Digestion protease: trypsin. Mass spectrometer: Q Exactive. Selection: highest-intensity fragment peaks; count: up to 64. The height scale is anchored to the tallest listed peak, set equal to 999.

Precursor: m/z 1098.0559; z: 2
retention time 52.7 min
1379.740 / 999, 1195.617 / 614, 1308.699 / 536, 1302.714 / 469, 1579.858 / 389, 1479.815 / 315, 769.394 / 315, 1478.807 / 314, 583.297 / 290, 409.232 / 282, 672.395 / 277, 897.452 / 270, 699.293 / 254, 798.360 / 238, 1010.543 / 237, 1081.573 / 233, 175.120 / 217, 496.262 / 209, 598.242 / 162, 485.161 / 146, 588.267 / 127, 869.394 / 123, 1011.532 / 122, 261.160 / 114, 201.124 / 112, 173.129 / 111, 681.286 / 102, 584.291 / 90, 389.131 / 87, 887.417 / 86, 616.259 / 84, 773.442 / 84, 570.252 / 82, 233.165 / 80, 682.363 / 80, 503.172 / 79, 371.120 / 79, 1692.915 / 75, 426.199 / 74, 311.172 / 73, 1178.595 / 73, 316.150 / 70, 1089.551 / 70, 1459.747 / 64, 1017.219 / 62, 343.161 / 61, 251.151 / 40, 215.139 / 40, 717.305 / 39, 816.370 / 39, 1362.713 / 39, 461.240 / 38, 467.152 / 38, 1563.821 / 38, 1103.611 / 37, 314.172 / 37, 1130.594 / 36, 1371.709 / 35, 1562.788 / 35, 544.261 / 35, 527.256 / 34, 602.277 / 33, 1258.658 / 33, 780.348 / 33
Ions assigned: 173.129 = int TV-CO; 175.120 = y1; 201.124 = int TV; 215.139 = int LT; 343.161 = int DGGL; 371.120 = b4-H2O; 389.131 = b4; 409.232 = y3; 485.161 = b6-H2O; 496.262 = y4; 503.172 = b6; 583.297 = y5; 588.267 = a7; 598.242 = b7-H2O; 616.259 = b7; 682.363 = y6; 699.293 = b8-H2O; 717.305 = b8; 769.394 = y7; 798.360 = b9-H2O; 816.370 = b9; 869.394 = b10-H2O; 887.417 = b10; 897.452 = y8; 1010.543 = y9; 1081.573 = y10; 1089.551 = parent-NH3²⁺; 1178.595 = y11-NH3; 1195.617 = y11; 1308.699 = y12; 1362.713 = y13-NH3; 1379.740 = y13; 1478.807 = y14; 1479.815 = y14 M+1; 1579.858 = y15
Proposed sequence: N[Deamidated]GTDGGLTVAINALQSVSSPHR
Confidence: 99%
PTMs: deamidation on N1
Molecular formula: C91H151N29O34
Explained intensity: 76%
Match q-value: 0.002
Observed mass: 2194.097 Da